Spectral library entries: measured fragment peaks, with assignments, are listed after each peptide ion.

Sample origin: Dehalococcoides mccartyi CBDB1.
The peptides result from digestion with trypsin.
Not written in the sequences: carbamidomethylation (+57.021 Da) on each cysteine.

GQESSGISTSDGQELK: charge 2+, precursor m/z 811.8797
125.41 4
141.58 4
147.11 4 y1
150.85 4
152.03 5
169.06 9 b2-NH3
172.38 4
172.94 4
185.11 4
186.09 21 b2
214.46 4
214.57 3
240.15 4
249.11 3
251.67 3
255.41 4
298.10 5 b3-NH3
315.13 16 b3
317.66 4
320.57 4
322.26 4
352.77 4
362.74 4
387.66 4
402.16 5 b4
428.22 5 internal GQEL
446.14 4
446.23 4
471.19 3 b5-H2O
522.90 4
558.34 10
564.29 4
565.97 3
574.32 13 y5
607.22 4
620.16 4
631.31 5
641.29 6 b7-H2O
659.30 11 b7
678.11 4
689.35 6 y6
724.64 4
731.33 4
754.02 4
776.38 18 y7
788.18 4
794.36 10
803.38 7 precursor-NH3++
866.47 4
877.43 20 y8
926.33 4
964.46 100 y9
998.36 4
1077.54 12 y10
1100.62 5
1134.56 31 y11
1143.86 4
1210.34 4
1221.60 24 y12
1308.63 26 y13
1338.91 4
1419.66 5 y14-H2O
1437.68 13 y14
1469.35 4
Est. probability: 99%

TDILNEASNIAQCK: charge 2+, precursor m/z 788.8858
147.11 7 y1
161.21 6
198.67 7
199.18 8
210.03 10
217.08 35 b2
228.13 8 internal LN
236.00 6
251.15 7
292.33 7
307.14 28 y2
330.17 78 b3
360.14 8 internal AQC
361.69 7
406.08 6
415.26 8 a4
417.19 8 y3-H2O
418.18 15 y3-NH3
435.20 16 y3
443.25 18 b4
447.69 7
457.25 6
463.88 6
481.30 7
506.24 53 y4
511.25 7
512.27 8
527.32 13
540.27 7
568.27 8
571.32 7
608.95 7
613.12 6
619.32 13 y5
624.31 7 y11++
640.26 8
641.32 8
669.31 14 b6-NH3
686.33 10 b6
733.37 15 y6
735.68 7
752.45 9
757.37 10 b7
770.44 30
820.40 66 y7
855.30 6
881.12 7
889.57 7
891.44 92 y8
952.89 8
988.82 7
1020.48 49 y9
1054.50 7 b10-NH3
1071.53 12 b10
1117.50 19 y10-NH3
1134.52 100 y10
1182.62 7
1216.69 7
1230.59 11 y11-NH3
1247.60 60 y11
1318.43 7
1373.83 7
1415.53 7
1572.14 6
Est. probability: 99%

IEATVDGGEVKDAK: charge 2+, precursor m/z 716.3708
125.51 10
147.09 31
150.98 10
173.98 12
175.12 17
193.09 9
210.03 21
215.14 38 a2
218.15 35 y2
219.57 11
234.75 13
243.13 53 b2
249.61 12
264.17 13
271.71 13
299.51 13
329.03 10
329.17 7
331.58 10
341.09 19
358.85 14
397.21 28 b4-H2O
415.22 22 b4
461.27 14 y4
496.28 19 b5-H2O
513.35 29
517.16 12
558.08 12
592.79 12
595.31 52 y12++
607.53 15
621.26 17
626.23 13
630.32 12
644.30 23
659.83 19 y13++
670.25 14
680.08 29
681.65 14
707.37 29 precursor-H2O++
707.86 14 precursor-NH3++
718.24 13
739.93 15
746.41 15 y7
803.43 58 y8
851.84 14
883.42 32
918.45 100 y9
982.89 13
990.72 13
1000.76 14
1017.52 43 y10
1030.45 12
1066.47 18
1083.67 12
1118.58 21 y11
1119.57 14
1142.35 13
1189.61 48 y12
1214.60 27 b12
1254.05 12
1300.99 13
1336.19 13
1363.77 15
Est. probability: 99%

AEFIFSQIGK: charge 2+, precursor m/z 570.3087
155.08 8
160.16 3
165.08 3
173.09 34 a2
178.05 11
201.09 36 b2
204.13 9 y2
204.60 3
210.03 5
221.76 3
233.17 26 internal FI-CO
236.17 3
250.44 3
261.16 6 internal FI
270.14 3
283.98 3
287.17 3
289.08 3
296.13 3
297.87 3
303.13 6
309.15 16
317.22 12 y3
319.20 3
322.13 3
323.70 3
348.16 38 b3
359.10 3
360.40 3
372.19 6
389.49 3
421.21 7
428.20 10
433.24 7 a4
435.14 3
436.15 5
438.15 3
445.28 7 y4
461.24 7 b4
476.25 4 internal IFSQ
532.31 24 y5
557.11 3
579.35 3
631.42 3
638.77 3
667.83 3
679.38 100 y6
684.51 3
741.22 3
751.18 3
792.46 38 y7
803.46 4
804.47 3
805.47 7
829.52 3
857.73 3
868.03 3
875.50 6
877.51 4
898.01 3
939.42 3
939.53 51 y8
941.06 3
1073.54 3
Est. probability: 99%

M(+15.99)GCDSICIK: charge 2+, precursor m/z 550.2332
129.10 5 y1-H2O
130.09 8 y1-NH3
133.04 5 C(cam) immonium
136.08 6
141.07 4 b2-CH4SO
147.11 17 y1
166.09 7
173.46 7
175.12 3
177.07 10 a2
188.04 3
205.06 13 b2
210.03 5
228.04 2
239.10 3
248.16 2
260.20 16 y2
301.10 6 b3-CH4SO
330.66 3
333.09 2 internal GCD
347.08 3 b3-H2O
365.10 14 b3
371.07 2
416.12 3 b4-CH4SO
420.23 32 y3
439.69 3 y7-NH3++
440.09 3
441.19 5
448.21 9 y7++
450.20 2
458.10 4
468.23 4
480.12 6 b4
481.71 6
495.70 3
499.42 2
508.71 4
509.23 6
512.15 2
514.35 3
517.77 4
518.23 100 precursor-CH4SO++
528.26 3
531.37 14
533.31 17 y4
541.23 4 precursor-H2O++
541.72 10 precursor-NH3++
553.17 3
564.81 2
567.15 3 b5
620.35 21 y5
662.23 4 b6-H2O
690.37 3
717.36 3 y6-H2O
735.37 46 y6
776.27 3 b7-CH4SO
798.34 2
848.44 3
852.42 12
889.35 3 b8-CH4SO
895.40 33 y7
934.42 2 y8-H2O
952.42 31 y8
962.41 18
Est. probability: 99%